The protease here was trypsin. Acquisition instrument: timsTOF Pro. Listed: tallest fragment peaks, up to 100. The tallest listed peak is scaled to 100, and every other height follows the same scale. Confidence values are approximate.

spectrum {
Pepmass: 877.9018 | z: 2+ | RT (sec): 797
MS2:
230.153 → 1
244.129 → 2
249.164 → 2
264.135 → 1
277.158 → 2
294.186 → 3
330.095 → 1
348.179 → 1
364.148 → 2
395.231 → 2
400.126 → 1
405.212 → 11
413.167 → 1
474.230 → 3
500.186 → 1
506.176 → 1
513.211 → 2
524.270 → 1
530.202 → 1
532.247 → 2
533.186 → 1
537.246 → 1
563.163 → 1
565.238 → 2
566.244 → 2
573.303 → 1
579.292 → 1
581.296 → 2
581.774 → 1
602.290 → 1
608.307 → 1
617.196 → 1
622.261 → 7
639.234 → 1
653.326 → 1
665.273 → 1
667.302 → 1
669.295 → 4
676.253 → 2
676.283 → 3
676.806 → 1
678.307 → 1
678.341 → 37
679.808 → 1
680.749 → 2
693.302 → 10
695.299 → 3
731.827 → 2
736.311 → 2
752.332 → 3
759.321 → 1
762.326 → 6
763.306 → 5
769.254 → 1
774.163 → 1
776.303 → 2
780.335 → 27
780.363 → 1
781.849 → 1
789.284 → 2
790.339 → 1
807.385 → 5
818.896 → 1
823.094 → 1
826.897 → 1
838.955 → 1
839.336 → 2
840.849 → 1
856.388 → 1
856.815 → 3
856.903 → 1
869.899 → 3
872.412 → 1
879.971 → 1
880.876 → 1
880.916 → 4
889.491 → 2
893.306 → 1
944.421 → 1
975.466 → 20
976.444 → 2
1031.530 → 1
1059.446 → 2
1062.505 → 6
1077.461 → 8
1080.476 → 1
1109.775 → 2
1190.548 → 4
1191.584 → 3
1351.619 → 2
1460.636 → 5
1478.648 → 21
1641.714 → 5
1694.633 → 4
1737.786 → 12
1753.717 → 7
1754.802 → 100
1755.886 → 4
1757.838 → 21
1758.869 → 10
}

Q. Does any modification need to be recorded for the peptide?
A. Yes; carbamidomethylation on C4.

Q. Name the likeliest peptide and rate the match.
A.
* LYQC[Carbamidomethyl]GASPAEPGEFTK: 99%

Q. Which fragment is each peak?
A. y2-H2O at 230.153; a2 at 249.164; b2 at 277.158; y3 at 395.231; b3 at 405.212; internal EPGE at 413.167; y4 at 524.270; a4 at 537.246; b4 at 565.238; y5 at 581.296; b5 at 622.261; b6-NH3 at 676.283; y6 at 678.341; b6 at 693.302; a7 at 752.332; b7-H2O at 762.326; b7-NH3 at 763.306; b7 at 780.335; y7 at 807.385; y9 at 975.466; b10-H2O at 1059.446; y10 at 1062.505; b10 at 1077.461; y12 at 1190.548; y14-H2O at 1460.636; y14 at 1478.648; y15 at 1641.714; prec at 1754.802

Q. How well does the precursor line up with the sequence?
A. Computed m/z 877.9063, giving -5.2 ppm error.